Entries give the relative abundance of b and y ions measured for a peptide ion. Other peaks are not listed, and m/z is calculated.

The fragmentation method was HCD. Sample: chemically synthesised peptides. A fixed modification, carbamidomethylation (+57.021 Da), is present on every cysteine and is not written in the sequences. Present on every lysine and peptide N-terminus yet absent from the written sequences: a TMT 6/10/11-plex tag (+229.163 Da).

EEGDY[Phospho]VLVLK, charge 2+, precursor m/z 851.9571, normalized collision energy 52
359.213	58	b1
376.276	30	y1
488.255	28	b2
489.360	15	y2
545.277	10	b3
588.428	4	y3
660.304	100	b4
701.512	1	y4
903.333	13	b5
1002.402	3	b6

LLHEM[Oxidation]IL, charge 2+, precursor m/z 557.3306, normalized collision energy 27
245.186	4	y2
343.254	3	b1
361.724	18	b4++
392.221	4	y3
435.241	100	b5++
456.338	4	b2
491.783	55	b6++
521.264	2	y4
593.397	11	b3
658.323	1	y5
722.440	9	b4
869.475	2	b5

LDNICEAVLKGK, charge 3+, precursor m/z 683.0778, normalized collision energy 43
343.254	37	b1
376.276	30	y1
395.781	12	y3++
433.297	84	y2
452.323	21	y4++
458.281	100	b2
501.857	11	y5++
537.376	16	y6++
572.324	80	b3
601.897	6	y7++
681.913	12	y8++
685.408	40	b4
738.455	5	y9++
790.555	21	y3
795.476	5	y10++
807.968	8	b10++
845.439	16	b5
852.990	7	y11++
903.639	22	y4
974.481	26	b6
1002.708	7	y5
1045.519	28	b7
1073.745	6	y6
1144.587	16	b8
1202.787	3	y7
1257.671	7	b9
1362.818	6	y8

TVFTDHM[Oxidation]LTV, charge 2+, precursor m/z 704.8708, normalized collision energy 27
110.071	4	imm(H)
219.134	2	y2
331.218	1	b1
332.218	1	y3
430.286	2	b2
465.748	30	b6++
479.253	4	y4
539.265	100	b7++
539.766	33	y9++
577.355	2	b3
595.807	72	b8++
616.312	4	y5
646.331	58	b9++
678.402	2	b4
793.429	12	b5
930.488	8	b6
1077.524	1	b7

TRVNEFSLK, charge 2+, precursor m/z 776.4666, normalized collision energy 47
331.218	60	b1
376.276	100	y1
487.319	56	b2
489.360	32	y2
576.392	30	y3
586.387	22	b3
700.430	13	b4
723.460	21	y4
829.473	30	b5
966.546	9	y6
976.541	10	b6
1063.573	13	b7
1176.657	9	b8

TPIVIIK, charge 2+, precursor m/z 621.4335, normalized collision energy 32
331.218	94	b1
376.276	28	y1
456.328	5	y6++
489.360	26	y2
541.355	11	b3
602.444	28	y3
640.423	18	b4
701.512	22	y4
753.507	16	b5
814.596	6	y5
866.591	7	b6
911.649	100	y6

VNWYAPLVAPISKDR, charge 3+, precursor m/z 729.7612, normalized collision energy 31
175.119	77	y1
290.146	3	y2
329.239	48	b1
367.722	5	y4++
443.282	23	b2
472.790	64	y6++
508.309	46	y7++
557.843	20	y8++
629.361	32	b3
647.404	2	y3
662.911	90	y10++
698.430	37	y11++
734.436	7	y4
779.961	24	y12++
792.424	39	b4
847.520	3	y5
863.461	100	b5
873.001	12	y13++
930.022	32	y14++
944.573	67	y6
1007.082	41	b14++
1015.610	60	y7
1073.598	20	b7
1114.678	9	y8
1172.667	9	b8
1243.704	8	b9